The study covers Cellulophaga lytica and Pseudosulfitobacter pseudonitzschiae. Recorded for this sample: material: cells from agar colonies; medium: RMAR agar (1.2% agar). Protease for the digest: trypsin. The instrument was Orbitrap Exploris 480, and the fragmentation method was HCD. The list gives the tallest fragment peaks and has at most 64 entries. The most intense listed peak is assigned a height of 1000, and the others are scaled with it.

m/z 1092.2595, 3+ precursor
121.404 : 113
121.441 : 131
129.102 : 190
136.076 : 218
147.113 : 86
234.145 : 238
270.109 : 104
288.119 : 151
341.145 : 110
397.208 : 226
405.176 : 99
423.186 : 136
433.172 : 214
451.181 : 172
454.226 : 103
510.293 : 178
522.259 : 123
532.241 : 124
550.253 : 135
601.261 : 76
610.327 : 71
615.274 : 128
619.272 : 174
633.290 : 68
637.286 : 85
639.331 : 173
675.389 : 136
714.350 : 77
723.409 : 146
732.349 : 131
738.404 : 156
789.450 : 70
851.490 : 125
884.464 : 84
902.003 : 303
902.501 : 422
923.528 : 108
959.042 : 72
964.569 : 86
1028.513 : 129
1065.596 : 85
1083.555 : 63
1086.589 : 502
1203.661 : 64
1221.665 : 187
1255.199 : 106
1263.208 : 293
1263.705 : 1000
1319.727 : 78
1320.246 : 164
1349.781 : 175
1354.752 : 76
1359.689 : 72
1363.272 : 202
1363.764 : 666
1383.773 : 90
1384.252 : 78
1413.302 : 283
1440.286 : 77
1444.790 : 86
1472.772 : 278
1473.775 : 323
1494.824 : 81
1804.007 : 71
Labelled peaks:
ion	m/z
y1	147.11
y2	234.15
y3	397.21
y4	510.29
y5	639.33
y6	738.40
y7	851.49
y8	964.57
y10	1221.67
y11	1349.78
y11^2	675.39
y15^2	902.00
y21^2	1263.21
y22^2	1319.73
y23^2	1363.27
b3	288.12
b4	451.18
b5	550.25
b6	637.29
b12	1359.69
b13	1472.77
y1-H2O	129.10
y10-H2O	1203.66
y12-NH3^2	723.41
y23-NH3^2	1354.75
b3-H2O	270.11
b4-H2O	433.17
b5-H2O	532.24
b6-H2O	619.27
b7-H2O	732.35
b19-NH3^2	1083.56
a4	423.19
a5	522.26
a13	1444.79
precursor-NH3^3	1086.59
internal PEN	341.15
internal PERVQ	610.33
imm. Y	136.08
y15^2 13C	902.50
b13 13C	1473.78
Likeliest peptide: EGTYVSIPERVQIPENIKEQLIVELYSK
Probability correct: 0.99
Formula: C148H240N36O47
Calculated mass: 3273.7497 Da
Explained intensity: 63%
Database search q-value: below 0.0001
Observed mass: 3273.757 Da